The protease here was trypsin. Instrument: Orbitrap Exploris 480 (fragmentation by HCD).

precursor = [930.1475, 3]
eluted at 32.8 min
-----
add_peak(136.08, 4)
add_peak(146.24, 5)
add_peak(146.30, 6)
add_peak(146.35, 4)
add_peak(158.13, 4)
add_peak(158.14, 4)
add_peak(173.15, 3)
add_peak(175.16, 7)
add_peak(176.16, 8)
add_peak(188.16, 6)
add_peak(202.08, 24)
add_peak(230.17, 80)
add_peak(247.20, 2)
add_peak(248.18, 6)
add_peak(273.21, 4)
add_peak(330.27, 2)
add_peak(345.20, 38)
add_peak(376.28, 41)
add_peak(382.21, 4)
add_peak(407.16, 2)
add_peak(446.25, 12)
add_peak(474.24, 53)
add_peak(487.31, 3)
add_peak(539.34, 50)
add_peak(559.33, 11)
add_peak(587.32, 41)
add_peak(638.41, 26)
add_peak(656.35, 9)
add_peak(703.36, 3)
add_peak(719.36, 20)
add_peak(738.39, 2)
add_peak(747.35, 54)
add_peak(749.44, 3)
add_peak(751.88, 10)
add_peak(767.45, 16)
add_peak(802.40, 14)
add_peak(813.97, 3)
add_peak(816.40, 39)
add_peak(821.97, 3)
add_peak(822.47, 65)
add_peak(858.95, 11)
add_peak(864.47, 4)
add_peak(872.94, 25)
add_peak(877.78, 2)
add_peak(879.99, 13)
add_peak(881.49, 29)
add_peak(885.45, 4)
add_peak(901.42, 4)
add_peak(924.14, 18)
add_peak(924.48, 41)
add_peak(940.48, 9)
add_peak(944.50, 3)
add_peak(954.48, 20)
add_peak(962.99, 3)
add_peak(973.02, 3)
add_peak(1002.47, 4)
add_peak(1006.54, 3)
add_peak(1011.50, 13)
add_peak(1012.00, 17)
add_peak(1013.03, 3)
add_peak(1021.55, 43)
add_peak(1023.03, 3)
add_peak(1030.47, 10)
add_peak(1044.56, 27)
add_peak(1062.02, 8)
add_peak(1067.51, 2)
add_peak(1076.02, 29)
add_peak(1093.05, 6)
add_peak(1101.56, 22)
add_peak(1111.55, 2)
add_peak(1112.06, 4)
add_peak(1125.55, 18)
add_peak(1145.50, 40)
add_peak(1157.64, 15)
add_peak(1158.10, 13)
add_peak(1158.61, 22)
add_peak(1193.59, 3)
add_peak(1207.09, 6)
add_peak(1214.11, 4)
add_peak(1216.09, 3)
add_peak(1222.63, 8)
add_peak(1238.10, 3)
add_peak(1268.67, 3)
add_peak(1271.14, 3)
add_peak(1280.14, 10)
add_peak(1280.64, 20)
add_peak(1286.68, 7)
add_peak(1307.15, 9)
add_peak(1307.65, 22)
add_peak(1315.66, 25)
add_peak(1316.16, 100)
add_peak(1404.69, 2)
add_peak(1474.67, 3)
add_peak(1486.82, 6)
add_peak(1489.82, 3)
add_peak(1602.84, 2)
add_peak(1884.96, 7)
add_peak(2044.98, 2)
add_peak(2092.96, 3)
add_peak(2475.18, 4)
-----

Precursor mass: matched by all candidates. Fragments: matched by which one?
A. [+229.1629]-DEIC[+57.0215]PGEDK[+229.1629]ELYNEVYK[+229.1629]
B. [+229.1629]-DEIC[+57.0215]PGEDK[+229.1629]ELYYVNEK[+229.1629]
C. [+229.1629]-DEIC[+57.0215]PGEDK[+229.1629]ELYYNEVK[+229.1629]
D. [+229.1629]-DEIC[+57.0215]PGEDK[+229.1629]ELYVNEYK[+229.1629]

Answer: A ([+229.1629]-DEIC[+57.0215]PGEDK[+229.1629]ELYNEVYK[+229.1629]). Matched b and y ions per candidate: 30 for A, 25 for B, 25 for C and 27 for D.

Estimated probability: 99%
Matched peaks:
ion	m/z
tag ion	230.17
y9 2+	822.47
b4	747.35
b2	474.24
y2	539.34
y13 2+	1021.55
y1	376.28
p-NH3 3+	924.48
b3	587.32
b8	1145.50
b10 2+	816.40
b1	345.20
y5	881.49
b14 2+	1076.02
y6	1044.56
y3	638.41
b11 2+	872.94
y14 2+	1101.56
y15 2+ isotope	1158.61
a4	719.36
b12 2+	954.48
b15 2+	1125.55
p-H2O 3+	924.14
b13 2+ isotope	1012.00
y4	767.45
y7	1157.64
y15 2+	1158.10
y10 2+	879.99
b13 2+	1011.50
a2	446.25
a3	559.33
b9 2+	751.88
b7	1030.47
y16 2+	1222.63
y8	1286.68
b16 2+	1207.09
y14-NH3 2+	1093.05
int PGEDK[+229.1629]E	885.45
y16-NH3 2+	1214.11
a7	1002.47
imm. Y	136.08
y5-NH3	864.47
y4-H2O	749.44
y11 2+	944.50
y9-NH3 2+	813.97
y12 2+	973.02
y13-NH3 2+	1013.03
int K[+229.1629]E	487.31
y8-H2O	1268.67
b14-NH3 2+	1067.51
int YNE	407.16